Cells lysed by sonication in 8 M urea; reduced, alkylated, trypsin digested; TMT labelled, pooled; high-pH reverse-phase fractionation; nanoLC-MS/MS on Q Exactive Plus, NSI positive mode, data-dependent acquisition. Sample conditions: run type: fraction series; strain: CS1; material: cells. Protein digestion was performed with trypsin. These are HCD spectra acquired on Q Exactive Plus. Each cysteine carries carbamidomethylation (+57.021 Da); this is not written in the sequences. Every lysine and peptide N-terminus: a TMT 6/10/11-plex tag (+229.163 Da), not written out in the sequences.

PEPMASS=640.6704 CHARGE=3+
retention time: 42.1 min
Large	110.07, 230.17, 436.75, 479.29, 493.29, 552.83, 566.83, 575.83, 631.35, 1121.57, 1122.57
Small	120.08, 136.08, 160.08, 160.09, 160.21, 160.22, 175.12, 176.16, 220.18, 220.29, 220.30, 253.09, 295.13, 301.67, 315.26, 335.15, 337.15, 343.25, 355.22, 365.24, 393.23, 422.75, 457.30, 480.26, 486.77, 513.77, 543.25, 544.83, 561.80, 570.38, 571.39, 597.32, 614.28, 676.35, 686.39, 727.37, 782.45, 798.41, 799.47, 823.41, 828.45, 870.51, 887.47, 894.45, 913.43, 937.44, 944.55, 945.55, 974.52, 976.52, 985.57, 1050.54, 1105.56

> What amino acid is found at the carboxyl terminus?
The residue is arginine (R).

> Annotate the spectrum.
[(175.12, "y1 +R"), (335.15, "y2 +C"), (543.25, "y4 +HA"), (614.28, "y5 +A"), (727.37, "y6 +L"), (798.41, "y7 +A"), (913.43, "y8 +D"), (343.25, "b1 +L"), (686.39, "b4 +VED"), (799.47, "b5 +L"), (870.51, "b6 +A"), (561.80, "b8++ +HD"), (597.32, "b9++ +A"), (315.26, "a1"), (110.07, "imm H"), (230.17, "whole tag")]

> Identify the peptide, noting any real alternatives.
* LVEDLAHDALAHACR	firm

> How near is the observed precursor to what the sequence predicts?
Computed m/z 640.6701, giving +0.4 ppm error.

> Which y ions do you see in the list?
y1, y2, y4, y5, y6, y7 and y8.

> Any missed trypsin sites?
None present.

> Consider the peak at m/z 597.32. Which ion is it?
The peak at m/z 597.32 is b9++: the first 9 residues (LVEDLAHDA), charge 2+.